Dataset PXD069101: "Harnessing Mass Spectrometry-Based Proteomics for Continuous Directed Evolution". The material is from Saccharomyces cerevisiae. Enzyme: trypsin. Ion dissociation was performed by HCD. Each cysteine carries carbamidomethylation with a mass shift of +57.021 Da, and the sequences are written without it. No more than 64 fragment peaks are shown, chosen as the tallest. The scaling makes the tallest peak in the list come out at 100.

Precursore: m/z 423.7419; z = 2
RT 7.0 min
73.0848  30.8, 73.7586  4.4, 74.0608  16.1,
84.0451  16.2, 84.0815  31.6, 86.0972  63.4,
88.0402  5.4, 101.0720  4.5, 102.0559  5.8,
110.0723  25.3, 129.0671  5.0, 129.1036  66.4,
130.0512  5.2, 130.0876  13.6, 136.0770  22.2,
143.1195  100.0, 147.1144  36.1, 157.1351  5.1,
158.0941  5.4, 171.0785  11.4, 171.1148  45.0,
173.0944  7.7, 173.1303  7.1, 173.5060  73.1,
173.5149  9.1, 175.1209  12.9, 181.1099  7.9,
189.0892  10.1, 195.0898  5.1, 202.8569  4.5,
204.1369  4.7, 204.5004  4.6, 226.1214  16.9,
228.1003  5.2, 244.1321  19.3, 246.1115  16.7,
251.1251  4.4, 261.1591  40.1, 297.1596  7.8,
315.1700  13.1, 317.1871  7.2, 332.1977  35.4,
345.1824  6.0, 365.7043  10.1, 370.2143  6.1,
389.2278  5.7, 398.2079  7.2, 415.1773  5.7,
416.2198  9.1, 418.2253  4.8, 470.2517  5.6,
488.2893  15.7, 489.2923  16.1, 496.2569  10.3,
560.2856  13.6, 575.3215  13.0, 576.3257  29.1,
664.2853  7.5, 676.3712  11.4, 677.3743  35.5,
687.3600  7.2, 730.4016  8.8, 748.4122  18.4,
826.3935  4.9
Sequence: VATSGVANK - high, 99%
Modifications: none
Monoisotopic mass: 845.4607 Da
Mass error: +10.1 ppm
Order not fixed by the main ion series: V1-A2
Peak annotations:
73.0848  30.8 = unassigned, 73.7586  4.4 = unassigned, 74.0608  16.1 = immonium T,
84.0451  16.2 = unassigned, 84.0815  31.6 = immonium K-NH3, 86.0972  63.4 = unassigned,
88.0402  5.4 = unassigned, 101.0720  4.5 = unassigned, 102.0559  5.8 = unassigned,
110.0723  25.3 = unassigned, 129.0671  5.0 = unassigned, 129.1036  66.4 = y1-H2O,
130.0512  5.2 = unassigned, 130.0876  13.6 = y1-NH3, 136.0770  22.2 = unassigned,
143.1195  100.0 = a2, 147.1144  36.1 = y1, 157.1351  5.1 = unassigned,
158.0941  5.4 = unassigned, 171.0785  11.4 = unassigned, 171.1148  45.0 = b2,
173.0944  7.7 = unassigned, 173.1303  7.1 = unassigned, 173.5060  73.1 = unassigned,
173.5149  9.1 = unassigned, 175.1209  12.9 = unassigned, 181.1099  7.9 = unassigned,
189.0892  10.1 = unassigned, 195.0898  5.1 = unassigned, 202.8569  4.5 = unassigned,
204.1369  4.7 = unassigned, 204.5004  4.6 = unassigned, 226.1214  16.9 = unassigned,
228.1003  5.2 = internal TSG-H2O, 244.1321  19.3 = y2-NH3, 246.1115  16.7 = internal TSG,
251.1251  4.4 = unassigned, 261.1591  40.1 = y2, 297.1596  7.8 = unassigned,
315.1700  13.1 = y3-NH3, 317.1871  7.2 = unassigned, 332.1977  35.4 = y3,
345.1824  6.0 = internal TSGV, 365.7043  10.1 = unassigned, 370.2143  6.1 = unassigned,
389.2278  5.7 = unassigned, 398.2079  7.2 = b5-H2O, 415.1773  5.7 = unassigned,
416.2198  9.1 = b5, 418.2253  4.8 = unassigned, 470.2517  5.6 = unassigned,
488.2893  15.7 = y5, 489.2923  16.1 = unassigned, 496.2569  10.3 = unassigned,
560.2856  13.6 = unassigned, 575.3215  13.0 = y6, 576.3257  29.1 = unassigned,
664.2853  7.5 = unassigned, 676.3712  11.4 = y7, 677.3743  35.5 = unassigned,
687.3600  7.2 = unassigned, 730.4016  8.8 = unassigned, 748.4122  18.4 = unassigned,
826.3935  4.9 = unassigned